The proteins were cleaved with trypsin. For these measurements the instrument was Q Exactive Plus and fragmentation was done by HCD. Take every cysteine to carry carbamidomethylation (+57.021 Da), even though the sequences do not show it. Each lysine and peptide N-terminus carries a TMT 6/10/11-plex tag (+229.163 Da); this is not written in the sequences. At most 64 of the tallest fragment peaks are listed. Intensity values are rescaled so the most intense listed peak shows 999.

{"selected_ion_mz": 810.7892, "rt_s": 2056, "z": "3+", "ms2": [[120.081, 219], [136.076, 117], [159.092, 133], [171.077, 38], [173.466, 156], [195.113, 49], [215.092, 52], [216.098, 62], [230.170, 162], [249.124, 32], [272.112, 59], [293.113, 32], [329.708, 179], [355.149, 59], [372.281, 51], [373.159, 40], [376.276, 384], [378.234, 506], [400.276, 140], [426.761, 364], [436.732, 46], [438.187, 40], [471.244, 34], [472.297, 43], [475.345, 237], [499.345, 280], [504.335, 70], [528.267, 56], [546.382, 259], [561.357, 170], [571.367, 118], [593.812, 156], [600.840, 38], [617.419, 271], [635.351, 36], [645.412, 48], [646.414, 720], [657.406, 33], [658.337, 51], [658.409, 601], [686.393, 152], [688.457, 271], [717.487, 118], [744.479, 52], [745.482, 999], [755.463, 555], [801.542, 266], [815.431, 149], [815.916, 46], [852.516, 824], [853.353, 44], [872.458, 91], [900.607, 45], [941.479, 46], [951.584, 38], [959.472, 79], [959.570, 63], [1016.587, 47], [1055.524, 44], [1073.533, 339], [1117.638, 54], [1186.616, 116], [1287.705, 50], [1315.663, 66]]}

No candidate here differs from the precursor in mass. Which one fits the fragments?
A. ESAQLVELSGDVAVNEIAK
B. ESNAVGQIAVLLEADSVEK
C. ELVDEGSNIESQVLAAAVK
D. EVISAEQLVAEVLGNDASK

C
Counting the matched b and y ions gives 1 for A, 1 for B, 15 for C and 3 for D.

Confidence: 99%
Fragment annotation: y1 = 376.276, b8 = 1073.533, y5 = 688.457, y4 = 617.419, y6 = 801.542, y3 = 546.382, y2 = 475.345, cleaved tag = 230.170, b4 = 686.393, b5 = 815.431, b3 = 571.367, b9 = 1186.616, b6 = 872.458, b10 = 1315.663, b7-18 = 941.479, y7 = 900.607, b8-18 = 1055.524, b2 = 472.297